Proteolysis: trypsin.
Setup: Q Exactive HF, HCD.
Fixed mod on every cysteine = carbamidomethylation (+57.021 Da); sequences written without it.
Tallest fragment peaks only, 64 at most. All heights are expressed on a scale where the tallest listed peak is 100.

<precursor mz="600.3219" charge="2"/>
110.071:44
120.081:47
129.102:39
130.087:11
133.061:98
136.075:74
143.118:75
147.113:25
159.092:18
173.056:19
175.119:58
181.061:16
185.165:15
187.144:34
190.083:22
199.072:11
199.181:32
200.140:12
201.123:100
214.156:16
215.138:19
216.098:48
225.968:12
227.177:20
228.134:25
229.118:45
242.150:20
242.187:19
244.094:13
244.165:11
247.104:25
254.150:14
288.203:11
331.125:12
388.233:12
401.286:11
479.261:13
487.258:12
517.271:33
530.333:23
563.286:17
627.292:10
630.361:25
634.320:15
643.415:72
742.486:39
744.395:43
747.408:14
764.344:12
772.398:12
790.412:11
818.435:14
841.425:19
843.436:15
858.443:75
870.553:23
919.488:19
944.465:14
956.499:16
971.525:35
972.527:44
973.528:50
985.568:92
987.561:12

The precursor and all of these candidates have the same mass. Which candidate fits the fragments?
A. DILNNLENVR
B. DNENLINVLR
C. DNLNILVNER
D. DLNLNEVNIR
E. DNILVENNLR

Choose A, DILNNLENVR. Ion types: b and y; matched: 8 for A, 2 for B, 3 for C, 6 for D and 3 for E.

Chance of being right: 99%
Explained peaks:
y1	175.119
y3	388.233
y4	517.271
y5	630.361
y6	744.395
y7	858.443
y8	971.525
b2	229.118
y7-NH3	841.425
a2	201.123